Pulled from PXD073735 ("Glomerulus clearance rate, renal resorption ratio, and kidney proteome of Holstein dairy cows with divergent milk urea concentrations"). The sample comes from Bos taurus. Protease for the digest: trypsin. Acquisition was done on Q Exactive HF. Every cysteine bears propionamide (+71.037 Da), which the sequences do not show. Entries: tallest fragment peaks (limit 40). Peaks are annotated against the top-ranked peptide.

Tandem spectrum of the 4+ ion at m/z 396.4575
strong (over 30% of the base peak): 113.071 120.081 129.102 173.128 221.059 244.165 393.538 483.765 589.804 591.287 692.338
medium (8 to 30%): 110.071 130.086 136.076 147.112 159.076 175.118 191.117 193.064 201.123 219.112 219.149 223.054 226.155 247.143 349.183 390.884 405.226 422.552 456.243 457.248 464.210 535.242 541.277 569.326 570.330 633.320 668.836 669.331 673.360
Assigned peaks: 175.118: y1 +R, 673.360: y7, 483.765: y9^2 +HR, 541.277: y10^2 +D, 589.804: y11^2 +P, 393.538: y11^3, 633.320: y12^2 +S, 422.552: y12^3, 668.836: y13^2 +A, 247.143: b2 +VF, 219.149: a2, 110.071: imm(H), 120.081: imm(F)
Proposed peptide: VFASPDHRPAAATSR - 99%
Mods: none | Molecular formula: C68H107N23O21 | Monoisotopic mass: 1581.8012 Da | Mass error: -0.2 ppm | Share of listed intensity explained: 37% | Bond coverage: 7 of 14 | Species: Bos taurus | Neutral mass: 1581.801 Da